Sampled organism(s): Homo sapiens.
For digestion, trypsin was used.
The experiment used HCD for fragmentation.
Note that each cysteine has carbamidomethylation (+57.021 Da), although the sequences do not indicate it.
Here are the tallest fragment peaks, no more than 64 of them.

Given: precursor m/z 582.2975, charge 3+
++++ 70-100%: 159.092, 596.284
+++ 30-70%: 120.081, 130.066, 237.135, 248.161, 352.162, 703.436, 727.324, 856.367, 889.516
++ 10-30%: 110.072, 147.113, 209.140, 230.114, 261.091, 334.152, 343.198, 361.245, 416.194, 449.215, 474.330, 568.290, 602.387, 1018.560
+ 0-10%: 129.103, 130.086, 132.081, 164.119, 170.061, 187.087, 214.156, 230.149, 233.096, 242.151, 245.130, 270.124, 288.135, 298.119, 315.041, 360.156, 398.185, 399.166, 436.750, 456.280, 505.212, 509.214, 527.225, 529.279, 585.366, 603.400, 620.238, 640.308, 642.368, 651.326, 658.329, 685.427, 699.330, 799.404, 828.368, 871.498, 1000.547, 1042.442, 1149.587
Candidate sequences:
1. HVDPFMEWTQIITK [99%]
PTMs: none
Elemental formula: C81H121N19O22S
Calculated monoisotopic mass: 1743.8654 Da
Error: +3.0 ppm
Source protein: Mediator of RNA polymerase II transcription subunit 12 (MED12, Q93074)
Position in protein: 179-192
Peak annotations:
- y1, 147.113
- y2, 248.161
- y3, 361.245
- y4, 474.330
- y5, 602.387
- y6, 703.436
- y7, 889.516
- y8, 1018.560
- b2, 237.135
- b3, 352.162
- b4, 449.215
- b5, 596.284
- b6, 727.324
- b7, 856.367
- b8, 1042.442
- y1-H2O, 129.103
- y1-NH3, 130.086
- y2-H2O, 230.149
- y5-NH3, 585.366
- y6-H2O, 685.427
- y7-H2O, 871.498
- y7-NH3^2, 436.750
- y8-H2O, 1000.547
- b3-H2O, 334.152
- a2, 209.140
- a5, 568.290
- a6, 699.330
- a7, 828.368
- int(QI-CO), 214.156
- int(TQ), 230.114
- int(ME-CO), 233.096
- int(QI), 242.151
- int(PF), 245.130
- int(ME), 261.091
- int(WT-H2O), 270.124
- int(WT), 288.135
- int(TQI), 343.198
- int(DPF), 360.156
- int(WTQ-H2O), 398.185
- int(WTQ), 416.194
- int(TQII), 456.280
- int(PFME), 505.212
- int(WTQI), 529.279
- imm(H), 110.072
- imm(F), 120.081
- imm(W), 159.092